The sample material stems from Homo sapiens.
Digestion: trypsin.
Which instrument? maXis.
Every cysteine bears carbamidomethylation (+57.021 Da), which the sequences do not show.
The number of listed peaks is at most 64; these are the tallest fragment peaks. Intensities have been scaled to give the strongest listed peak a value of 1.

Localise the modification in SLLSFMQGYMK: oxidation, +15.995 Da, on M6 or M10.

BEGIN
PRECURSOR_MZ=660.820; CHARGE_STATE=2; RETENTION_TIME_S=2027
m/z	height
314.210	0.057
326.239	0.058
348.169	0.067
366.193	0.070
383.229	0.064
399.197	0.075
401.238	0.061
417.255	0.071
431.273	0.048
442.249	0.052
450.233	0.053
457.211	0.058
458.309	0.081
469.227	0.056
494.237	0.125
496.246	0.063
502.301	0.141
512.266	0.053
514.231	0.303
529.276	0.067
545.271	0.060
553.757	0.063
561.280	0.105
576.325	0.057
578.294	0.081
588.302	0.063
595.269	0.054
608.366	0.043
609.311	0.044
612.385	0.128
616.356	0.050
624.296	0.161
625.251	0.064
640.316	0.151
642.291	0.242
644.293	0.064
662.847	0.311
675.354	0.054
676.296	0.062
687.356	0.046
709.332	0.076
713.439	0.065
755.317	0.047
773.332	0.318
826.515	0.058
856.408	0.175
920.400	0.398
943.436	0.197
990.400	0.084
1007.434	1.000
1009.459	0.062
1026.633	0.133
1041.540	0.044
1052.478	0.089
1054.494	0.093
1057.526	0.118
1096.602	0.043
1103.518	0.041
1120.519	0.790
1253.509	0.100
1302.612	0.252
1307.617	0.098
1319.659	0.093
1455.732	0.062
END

Checked against y3 at 457.211, y4 at 514.231 and y5 at 642.291: M10 fits, no fit for M6. SLLSFMQGYM[Oxidation]K, modified at M10.

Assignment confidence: confident
Labelled peaks:
b3	314.210
b4-H2O	383.229
b4	401.238
y4-CH4SO	450.233
y3	457.211
y4	514.231
y5-CH4SO	578.294
y5	642.291
y6-CH4SO	709.332
y6	773.332
y7	920.400
y8-CH4SO	943.436
y8-NH3	990.400
y8	1007.434
y9	1120.519